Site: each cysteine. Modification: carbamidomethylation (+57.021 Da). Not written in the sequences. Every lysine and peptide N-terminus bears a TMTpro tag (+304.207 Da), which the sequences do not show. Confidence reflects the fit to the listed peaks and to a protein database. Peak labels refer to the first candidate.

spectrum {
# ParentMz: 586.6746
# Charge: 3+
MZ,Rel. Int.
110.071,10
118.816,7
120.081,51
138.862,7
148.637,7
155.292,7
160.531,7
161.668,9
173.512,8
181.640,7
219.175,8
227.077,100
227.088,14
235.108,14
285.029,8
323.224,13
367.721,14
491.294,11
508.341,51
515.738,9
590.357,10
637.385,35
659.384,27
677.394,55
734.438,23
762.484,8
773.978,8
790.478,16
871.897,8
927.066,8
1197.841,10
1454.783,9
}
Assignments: y_2 +GK at 508.34, y_3 +E at 637.39, y_4 +P at 734.44, y_4++ at 367.72, b_1 +W at 491.29, b_2 +V at 590.36, b_3 +S at 677.39, b_4 +I at 790.48, b_3-H2O at 659.38, a_4 at 762.48, internal FS at 235.11, Imm-F at 120.08
Call: WVSIFSPEGK 99%
Modified residues: only the fixed ones
Molecular formula: C71[13C]14H130N14[15N]4O21
Matched intensity: 54%
Bond coverage: 7 of 9
Protein: Tripartite motif-containing protein 3 (Trim3, O70277)
Position in protein: 556-565
Species: Rattus norvegicus
Observed mass: 1757.002 Da

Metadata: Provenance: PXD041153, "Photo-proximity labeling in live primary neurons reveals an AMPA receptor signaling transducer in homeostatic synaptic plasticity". The origin of the sample is Rattus norvegicus. Digested with trypsin. MS instrument: Orbitrap Exploris 480. The software merged each recognised isotope cluster into one peak at charge 1.